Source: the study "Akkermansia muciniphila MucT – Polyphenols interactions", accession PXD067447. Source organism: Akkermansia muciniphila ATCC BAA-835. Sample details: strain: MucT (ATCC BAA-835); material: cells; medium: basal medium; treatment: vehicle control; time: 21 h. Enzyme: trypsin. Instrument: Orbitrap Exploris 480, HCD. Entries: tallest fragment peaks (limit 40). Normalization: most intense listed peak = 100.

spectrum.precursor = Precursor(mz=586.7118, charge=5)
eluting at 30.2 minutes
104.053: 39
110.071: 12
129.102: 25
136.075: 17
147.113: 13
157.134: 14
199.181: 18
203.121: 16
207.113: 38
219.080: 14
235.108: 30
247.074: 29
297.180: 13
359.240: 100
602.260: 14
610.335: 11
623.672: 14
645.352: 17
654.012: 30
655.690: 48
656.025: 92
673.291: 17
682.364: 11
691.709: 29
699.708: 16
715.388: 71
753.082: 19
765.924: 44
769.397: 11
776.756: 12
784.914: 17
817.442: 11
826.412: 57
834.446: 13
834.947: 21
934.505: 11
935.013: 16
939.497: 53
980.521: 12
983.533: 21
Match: MVDQQAIALMQEARAKEAKNDLSGAIK (prob. 0.90)
Mods: none
Molecular formula: C123H213N37O41S2
Calculated mass: 2928.5161 Da
Explained intensity: 30%
Backbone bonds with an ion: 8 of 26
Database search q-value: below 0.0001
Species: Akkermansia muciniphila
Observed mass: 2928.523 Da
Residues whose order the peaks leave open: M1-Q5, Q11-K19, N20-I26
Assigned peaks:
m/z 147.11: y1
m/z 817.44: y8
m/z 610.34: y17^3
m/z 980.52: y18^2
m/z 654.01: y18^3
m/z 691.71: y19^3
m/z 715.39: y20^3
m/z 753.08: y21^3
m/z 776.76: y22^3
m/z 602.26: b5
m/z 673.29: b6
m/z 129.10: y1-H2O
m/z 203.12: a2
m/z 104.05: imm. M